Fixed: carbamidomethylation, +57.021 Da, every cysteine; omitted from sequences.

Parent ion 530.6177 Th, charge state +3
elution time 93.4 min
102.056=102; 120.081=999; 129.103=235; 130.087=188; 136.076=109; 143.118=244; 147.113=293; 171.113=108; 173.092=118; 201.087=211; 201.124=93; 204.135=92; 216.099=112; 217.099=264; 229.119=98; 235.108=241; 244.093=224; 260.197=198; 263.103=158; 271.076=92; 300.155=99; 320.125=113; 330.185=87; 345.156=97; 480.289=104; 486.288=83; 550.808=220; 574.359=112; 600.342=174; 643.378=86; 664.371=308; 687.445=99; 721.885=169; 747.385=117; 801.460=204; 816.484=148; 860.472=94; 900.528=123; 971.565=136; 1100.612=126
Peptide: FDGAVEAVAVRQAEK
Reliability: 99%
Other contenders: nothing close
Calculated monoisotopic mass: 1588.8209 Da | Error: +6.5 ppm | Organism: Homo sapiens | Neutral mass: 1588.831 Da | Residues whose order the peaks leave open: A9-E14
Fragment annotation: 147.11: y1, 801.46: y7, 900.53: y8, 971.57: y9, 486.29: y9 2+, 1100.61: y10, 550.81: y10 2+, 600.34: y11 2+, 664.37: y13 2+, 721.89: y14 2+, 263.10: b2, 320.13: b3, 129.10: y1-H2O, 130.09: y1-NH3, 235.11: a2, 143.12: internal AV-CO, 171.11: internal AV, 173.09: internal EA-CO, 201.09: internal EA, 201.12: internal VE-CO, 229.12: internal VE, 244.09: internal DGA, 300.16: internal AVE, 102.06: imm E, 120.08: imm F

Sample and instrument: Origin (species): Homo sapiens. Sample details: material: colorectal tissue, microdissected cells (FFPE); clinical group: adenoma. For digestion, trypsin was used. Fragmentation = HCD.